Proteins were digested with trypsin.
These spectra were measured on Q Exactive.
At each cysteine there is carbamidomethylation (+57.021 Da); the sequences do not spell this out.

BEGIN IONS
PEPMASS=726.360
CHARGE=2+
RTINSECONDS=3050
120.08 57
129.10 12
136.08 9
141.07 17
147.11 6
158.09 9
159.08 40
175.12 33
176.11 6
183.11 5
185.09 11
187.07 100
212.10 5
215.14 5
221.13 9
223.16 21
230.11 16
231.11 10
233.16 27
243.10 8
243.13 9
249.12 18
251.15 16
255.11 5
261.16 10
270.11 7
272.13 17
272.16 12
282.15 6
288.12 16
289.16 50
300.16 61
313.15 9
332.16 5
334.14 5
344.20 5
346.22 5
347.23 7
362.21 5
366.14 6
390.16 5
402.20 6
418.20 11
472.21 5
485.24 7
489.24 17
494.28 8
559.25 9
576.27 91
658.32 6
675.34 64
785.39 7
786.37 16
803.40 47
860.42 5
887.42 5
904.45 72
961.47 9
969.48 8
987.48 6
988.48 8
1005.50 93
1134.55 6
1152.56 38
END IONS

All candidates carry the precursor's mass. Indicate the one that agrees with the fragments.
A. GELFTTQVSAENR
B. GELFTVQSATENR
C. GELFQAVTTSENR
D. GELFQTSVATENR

Choice A (GELFTTQVSAENR).

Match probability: 99%
Assignments:
ion	m/z
Imm-F	120.08
y1-NH3	158.09
a2	159.08
y1	175.12
b2	187.07
internal TQ-H2O	212.10
internal EL-CO	215.14
internal FT-CO	221.13
internal TQ	230.11
internal FT-H2O	231.11
internal LF-CO	233.16
internal EL	243.13
internal FT	249.12
internal LF	261.16
internal SAE-H2O	270.11
y2-NH3	272.13
a3	272.16
b3-H2O	282.15
internal SAE	288.12
y2	289.16
b3	300.16
internal LFT-H2O	344.20
internal LFT	362.21
y7^2	402.20
y3	418.20
y4-NH3	472.21
y4	489.24
y5-NH3	559.25
y5	576.27
y6-NH3	658.32
y6	675.34
y7-H2O	785.39
y7-NH3	786.37
y7	803.40
y8-NH3	887.42
y8	904.45
y9-H2O	987.48
y9	1005.50
y10-H2O	1134.55
y10	1152.56